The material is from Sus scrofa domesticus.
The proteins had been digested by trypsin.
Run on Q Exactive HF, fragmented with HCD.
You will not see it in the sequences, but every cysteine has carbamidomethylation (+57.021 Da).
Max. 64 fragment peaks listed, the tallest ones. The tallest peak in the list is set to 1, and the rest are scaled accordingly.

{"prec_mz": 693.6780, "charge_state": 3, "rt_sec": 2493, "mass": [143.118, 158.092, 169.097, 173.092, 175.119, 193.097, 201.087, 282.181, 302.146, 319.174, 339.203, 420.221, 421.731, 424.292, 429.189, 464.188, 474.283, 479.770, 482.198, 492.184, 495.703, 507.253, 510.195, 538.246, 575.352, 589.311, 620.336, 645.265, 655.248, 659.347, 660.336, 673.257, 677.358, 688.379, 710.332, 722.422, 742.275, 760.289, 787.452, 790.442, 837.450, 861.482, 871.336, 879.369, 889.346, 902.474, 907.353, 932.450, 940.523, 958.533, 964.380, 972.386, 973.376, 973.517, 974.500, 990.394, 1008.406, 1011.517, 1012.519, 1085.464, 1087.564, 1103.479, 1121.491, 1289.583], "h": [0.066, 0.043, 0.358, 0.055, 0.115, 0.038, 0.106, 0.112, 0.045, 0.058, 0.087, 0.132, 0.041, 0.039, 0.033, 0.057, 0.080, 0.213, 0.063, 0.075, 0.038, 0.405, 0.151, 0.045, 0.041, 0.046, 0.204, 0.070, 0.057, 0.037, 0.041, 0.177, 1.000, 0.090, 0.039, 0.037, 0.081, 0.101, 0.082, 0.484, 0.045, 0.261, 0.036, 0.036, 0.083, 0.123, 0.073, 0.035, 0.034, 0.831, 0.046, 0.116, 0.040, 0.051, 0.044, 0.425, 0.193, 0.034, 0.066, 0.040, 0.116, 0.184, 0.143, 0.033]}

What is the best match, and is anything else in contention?
1. EDAGHYSFTIPALGLSTSGR (confidence 0.98)

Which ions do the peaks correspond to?
y1-NH3 at 158.092, internal PA at 169.097, y1 at 175.119, internal IPA at 282.181, y3-NH3 at 302.146, y3 at 319.174, internal PALG at 339.203, y4 at 420.221, internal AGHY at 429.189, y10^2+ at 479.770, a5 at 482.198, b5-H2O at 492.184, b9-H2O^2+ at 495.703, y5 at 507.253, b5 at 510.195, y6 at 620.336, a6 at 645.265, b6-H2O at 655.248, y7-H2O at 659.347, y7-NH3 at 660.336, b6 at 673.257, y7 at 677.358, b7-H2O at 742.275, b7 at 760.289, y8 at 790.442, y9 at 861.482, a8 at 879.369, b8-H2O at 889.346, b8 at 907.353, y10-H2O at 940.523, y10 at 958.533, b9-H2O at 990.394, b9 at 1008.406, b10-H2O at 1103.479, b10 at 1121.491, b12 at 1289.583

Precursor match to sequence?
Calculated m/z 693.6762 implies an error of +2.5 ppm.